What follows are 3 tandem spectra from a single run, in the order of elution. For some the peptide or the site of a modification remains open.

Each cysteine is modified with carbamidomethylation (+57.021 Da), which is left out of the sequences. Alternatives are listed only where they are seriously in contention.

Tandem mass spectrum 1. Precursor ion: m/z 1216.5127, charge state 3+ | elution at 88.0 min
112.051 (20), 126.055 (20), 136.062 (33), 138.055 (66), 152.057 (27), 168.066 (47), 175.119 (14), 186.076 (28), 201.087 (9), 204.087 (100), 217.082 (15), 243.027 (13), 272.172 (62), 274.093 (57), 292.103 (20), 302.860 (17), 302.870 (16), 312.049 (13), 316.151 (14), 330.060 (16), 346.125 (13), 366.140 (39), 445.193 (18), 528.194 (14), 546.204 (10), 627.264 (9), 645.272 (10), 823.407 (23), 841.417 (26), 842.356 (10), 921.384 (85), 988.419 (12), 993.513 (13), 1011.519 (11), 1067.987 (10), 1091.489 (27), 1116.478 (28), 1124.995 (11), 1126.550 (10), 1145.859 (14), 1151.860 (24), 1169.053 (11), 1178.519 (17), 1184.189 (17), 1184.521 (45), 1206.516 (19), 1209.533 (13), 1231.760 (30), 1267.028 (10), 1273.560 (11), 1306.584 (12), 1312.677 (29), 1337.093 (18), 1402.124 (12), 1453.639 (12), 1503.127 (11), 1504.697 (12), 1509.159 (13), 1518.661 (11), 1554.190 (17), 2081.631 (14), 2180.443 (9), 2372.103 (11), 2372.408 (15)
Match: VSEEAESQQQWDTS[Phospho]KGEQVSQN[Deamidated]GLPAEQGS[Phospho]PR
Confidence: 85%
Alternatives: anything else, probability 15%
Explained peaks: y1 (175.119), y2 (272.172), y8 (921.384), y10 (1091.489), y11 (1206.516), b3 (316.151), b4 (445.193), b6 (645.272), b9 (988.419), b10 (1116.478), y8-H3PO4 (823.407), y10-H3PO4 (993.513), b6-H2O (627.264), b8-H2O (842.356), SEE internal (346.125)

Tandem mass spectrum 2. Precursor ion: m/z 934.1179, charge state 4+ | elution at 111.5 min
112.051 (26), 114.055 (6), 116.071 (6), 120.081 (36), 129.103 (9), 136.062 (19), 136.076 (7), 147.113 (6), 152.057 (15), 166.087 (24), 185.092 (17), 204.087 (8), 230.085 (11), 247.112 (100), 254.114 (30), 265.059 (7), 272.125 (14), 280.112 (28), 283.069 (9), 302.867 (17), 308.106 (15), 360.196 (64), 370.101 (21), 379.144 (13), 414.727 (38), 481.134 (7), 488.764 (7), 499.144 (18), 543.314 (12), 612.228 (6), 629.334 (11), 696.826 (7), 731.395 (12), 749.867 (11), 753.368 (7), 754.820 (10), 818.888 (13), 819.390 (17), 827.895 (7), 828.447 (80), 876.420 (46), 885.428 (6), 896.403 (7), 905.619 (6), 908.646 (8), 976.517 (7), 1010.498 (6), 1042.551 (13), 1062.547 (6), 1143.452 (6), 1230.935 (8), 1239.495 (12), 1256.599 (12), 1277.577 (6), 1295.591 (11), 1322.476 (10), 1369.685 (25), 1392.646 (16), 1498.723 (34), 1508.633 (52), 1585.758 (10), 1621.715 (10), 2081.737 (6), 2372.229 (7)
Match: CFADS[Phospho]LEQTNHEKDS[Phospho]ESSNDDTSFPSTPEGIK via the M+1 peak
Confidence: 5%
Alternatives: CFADS[Phospho]LEQTNHEKDSES[Phospho]SNDDTSFPSTPEGIK via the M+1 peak, probability 5%; CFADS[Phospho]LEQTNHEKDSESS[Phospho]NDDTSFPSTPEGIK via the M+1 peak, probability 5%; CFADS[Phospho]LEQT[Phospho]NHEKDSESSN[Deamidated]DDTSFPSTPEGIK, probability 5%; anything else, probability 80%
Explained peaks, taking the likeliest candidate: y1 (147.113), y5 (543.314), y7 (731.395), y8 (828.447), y8++ (414.727), y10 (1062.547), b2 (308.106), b3 (379.144), y1-H2O (129.103), a2 (280.112), imm(F) (120.081)

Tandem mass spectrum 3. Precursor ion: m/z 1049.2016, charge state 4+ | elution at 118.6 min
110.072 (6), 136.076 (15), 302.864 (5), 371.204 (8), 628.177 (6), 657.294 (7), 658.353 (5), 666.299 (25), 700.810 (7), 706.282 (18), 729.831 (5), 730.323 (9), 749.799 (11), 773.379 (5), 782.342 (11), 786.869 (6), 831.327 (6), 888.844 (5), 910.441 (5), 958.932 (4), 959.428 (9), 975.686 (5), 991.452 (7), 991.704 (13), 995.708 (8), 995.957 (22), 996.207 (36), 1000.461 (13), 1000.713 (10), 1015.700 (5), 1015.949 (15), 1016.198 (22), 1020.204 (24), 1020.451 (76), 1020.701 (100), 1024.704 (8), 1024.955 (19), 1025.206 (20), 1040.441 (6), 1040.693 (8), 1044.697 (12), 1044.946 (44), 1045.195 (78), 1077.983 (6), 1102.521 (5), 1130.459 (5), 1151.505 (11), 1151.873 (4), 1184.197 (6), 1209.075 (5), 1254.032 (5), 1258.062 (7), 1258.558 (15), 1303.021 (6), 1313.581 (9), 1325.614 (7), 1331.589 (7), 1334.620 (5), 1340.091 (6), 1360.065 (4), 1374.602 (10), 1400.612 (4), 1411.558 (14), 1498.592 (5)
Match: QS[Phospho]PDHPTVGAGVLHITENGPTEVDYSPS[Phospho]DMQDSSLSHK via the M+1 peak
Confidence: 25%
Alternatives: QS[Phospho]PDHPTVGAGVLHITEN[Deamidated]GPTEVDYSPS[Phospho]DMQDSSLSHK, probability 25%; anything else, probability 50%
A deamidated peptide is hard to tell from a heavier isotope of the unmodified one.
Explained peaks, taking the likeliest candidate: y3 (371.204), y6 (658.353), y7 (773.379), y12 (1411.558), y12++ (706.282), y13 (1498.592), y13++ (749.799), y14++ (831.327), y15++ (888.844), y20++ (1130.459), b19++ (995.957), y12-H3PO4 (1313.581), y12-H3PO4++ (657.294), y13-H3PO4 (1400.612), y13-H3PO4++ (700.810), y14-H3PO4++ (782.342), b5-NH3 (628.177), b14-H2O++ (729.831), b14-NH3++ (730.323), b15-NH3++ (786.869), b18-NH3++ (958.932), b24-NH3++ (1258.062), precursor-NH3++++ (1044.697), imm(H) (110.072), imm(Y) (136.076), b18-NH3++ isotope (959.428), precursor-NH3++++ isotope (1044.946), precursor-NH3++++ 2nd isotope (1045.195), b24-NH3++ isotope (1258.558)

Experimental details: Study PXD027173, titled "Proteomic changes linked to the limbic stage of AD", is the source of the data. This one is from Homo sapiens. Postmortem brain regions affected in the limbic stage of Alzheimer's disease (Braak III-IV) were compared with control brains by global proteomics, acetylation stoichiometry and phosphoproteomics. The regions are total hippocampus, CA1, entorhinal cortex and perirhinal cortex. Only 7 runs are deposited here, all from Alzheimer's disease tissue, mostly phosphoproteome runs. Recorded for this sample: material: brain tissue, entorhinal cortex; clinical group: Alzheimer's disease (Braak stage III-IV); extract: Fe(III)-IMAC phosphopeptide enrichment. Enzyme: trypsin. Data were collected with HCD fragmentation on Q Exactive HF.